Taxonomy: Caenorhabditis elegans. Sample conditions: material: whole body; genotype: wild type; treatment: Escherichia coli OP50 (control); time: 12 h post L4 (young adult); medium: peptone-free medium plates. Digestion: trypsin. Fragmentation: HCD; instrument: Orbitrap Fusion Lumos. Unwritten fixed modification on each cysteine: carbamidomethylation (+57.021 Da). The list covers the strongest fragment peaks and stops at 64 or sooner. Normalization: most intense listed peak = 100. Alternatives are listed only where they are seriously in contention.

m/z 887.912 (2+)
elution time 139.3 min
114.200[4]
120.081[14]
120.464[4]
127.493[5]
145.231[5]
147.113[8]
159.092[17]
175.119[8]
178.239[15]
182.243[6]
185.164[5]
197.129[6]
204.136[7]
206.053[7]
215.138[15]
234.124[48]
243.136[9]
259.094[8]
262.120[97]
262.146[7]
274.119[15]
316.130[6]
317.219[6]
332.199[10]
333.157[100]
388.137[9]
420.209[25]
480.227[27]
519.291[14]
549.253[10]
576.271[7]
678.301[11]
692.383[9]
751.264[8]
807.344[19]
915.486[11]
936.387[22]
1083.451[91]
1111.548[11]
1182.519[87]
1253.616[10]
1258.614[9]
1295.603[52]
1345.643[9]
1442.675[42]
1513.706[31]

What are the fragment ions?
{"147.113": "y1", "420.209": "y4", "549.253": "y5", "678.301": "y6", "807.344": "y7", "936.387": "y8", "1083.451": "y9", "1182.519": "y10", "1295.603": "y11", "262.120": "b2", "333.157": "b3", "480.227": "b4", "692.383": "b6", "1442.675": "b12", "1513.706": "b13", "316.130": "b3-NH3", "234.124": "a2", "259.094": "internal-EE", "332.199": "internal-AFI", "388.137": "internal-EEE", "120.081": "imm F"}

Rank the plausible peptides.
NFAFIVFEEEESADK 0.99

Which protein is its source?
RRM domain-containing protein (sqd-1, Q4W5P0), residues 152 to 166.

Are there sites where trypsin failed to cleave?
It has none.

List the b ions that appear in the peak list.
b2, b3, b4, b6, b12 and b13.